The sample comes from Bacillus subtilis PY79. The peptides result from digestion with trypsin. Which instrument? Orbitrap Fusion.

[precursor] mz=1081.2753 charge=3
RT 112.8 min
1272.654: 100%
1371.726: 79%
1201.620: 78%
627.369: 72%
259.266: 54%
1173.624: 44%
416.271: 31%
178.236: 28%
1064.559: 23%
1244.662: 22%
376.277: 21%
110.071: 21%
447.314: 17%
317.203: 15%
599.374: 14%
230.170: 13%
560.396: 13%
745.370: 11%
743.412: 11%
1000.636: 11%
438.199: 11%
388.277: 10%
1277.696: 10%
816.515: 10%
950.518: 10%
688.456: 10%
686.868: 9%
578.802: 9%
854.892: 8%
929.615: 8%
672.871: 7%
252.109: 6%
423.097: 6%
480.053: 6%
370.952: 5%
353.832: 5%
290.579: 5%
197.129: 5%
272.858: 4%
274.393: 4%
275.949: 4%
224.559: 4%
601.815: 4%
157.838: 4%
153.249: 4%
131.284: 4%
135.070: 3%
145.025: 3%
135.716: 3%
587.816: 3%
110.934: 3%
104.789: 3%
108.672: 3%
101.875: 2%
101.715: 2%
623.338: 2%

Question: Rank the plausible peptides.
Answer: (+229.16)-SVPNPPENHAVILVDDTLTALQQLAK(+229.16) [99%]

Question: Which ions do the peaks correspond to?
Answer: y1 = 376.28, y2 = 447.31, y3 = 560.40, y4 = 688.46, y5 = 816.52, y7 = 1000.64, b1 = 317.20, b2 = 416.27, b4 = 627.37, b7 = 950.52, b8 = 1064.56, b9 = 1201.62, b10 = 1272.65, b11 = 1371.73, b22++ = 1277.70, y9-NH3++ = 599.37, a2 = 388.28, a9 = 1173.62, a10 = 1244.66, internal-VP = 197.13, internal-NH = 252.11, internal-NPPE = 438.20, immonium H = 110.07, whole tag = 230.17

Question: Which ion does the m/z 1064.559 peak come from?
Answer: That's b8 at m/z 1064.559, in other words the first 8 residues (SVPNPPEN), charge 1+.

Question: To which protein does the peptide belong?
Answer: UDP-N-acetylmuramoyl-tripeptide--D-alanyl-D-alanine ligase (murF, P96613), residues 73 to 98.

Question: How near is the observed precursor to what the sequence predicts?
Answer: By calculation the m/z is 1081.2781, which means an error of -2.6 ppm.